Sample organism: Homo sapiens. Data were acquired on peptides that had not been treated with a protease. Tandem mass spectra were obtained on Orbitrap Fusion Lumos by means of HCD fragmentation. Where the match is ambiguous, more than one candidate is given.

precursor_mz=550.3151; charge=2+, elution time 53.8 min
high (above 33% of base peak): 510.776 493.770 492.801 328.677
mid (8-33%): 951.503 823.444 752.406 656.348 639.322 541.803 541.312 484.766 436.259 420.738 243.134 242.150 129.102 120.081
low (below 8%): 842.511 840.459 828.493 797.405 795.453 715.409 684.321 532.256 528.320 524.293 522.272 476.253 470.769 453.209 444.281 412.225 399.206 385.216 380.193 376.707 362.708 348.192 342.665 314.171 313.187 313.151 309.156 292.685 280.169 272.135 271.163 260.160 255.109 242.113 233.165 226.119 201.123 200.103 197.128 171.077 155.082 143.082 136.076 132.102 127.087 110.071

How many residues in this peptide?
A total of 9 residues.

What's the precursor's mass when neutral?
Neutral mass: 1098.616 Da; formula: (m/z − 1.00728) × 2.

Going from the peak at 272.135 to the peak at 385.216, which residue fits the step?
A gap of 113.081 fits leucine or isoleucine (L/I), residue mass 113.084.

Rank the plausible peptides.
1) DRIRDLAQL, probability 99%

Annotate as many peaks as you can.
y_8^2+	492.801
b_5^2+	328.677
b_7-NH3	823.444
precursor-NH3^2+	541.803
b_6-NH3	752.406
b_8^2+	484.766
b_5-NH3	639.322
b_5	656.348
y_2-NH3	243.134
b_8-NH3	951.503
y_2-H2O	242.150
b_7^2+	420.738
y_7	828.493
y_2	260.160
y_1	132.102
b_2-NH3	255.109
y_4	444.281
b_4^2+	271.163
b_3	385.216
b_7-NH3^2+	412.225
int AQ	200.103
y_3-NH3	314.171
b_6-NH3^2+	376.707
y_3-H2O	313.187
b_4-NH3	524.293
b_2	272.135
b_8-NH3^2+	476.253
y_6	715.409

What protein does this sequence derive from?
Signal transducer and activator of transcription 6 (STAT6, P42226), residues 604 to 612.

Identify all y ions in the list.
y1, y2, y4, y6, y7 and y8.

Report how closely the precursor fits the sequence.
Theoretical m/z = 550.3146, thus error = +1.0 ppm.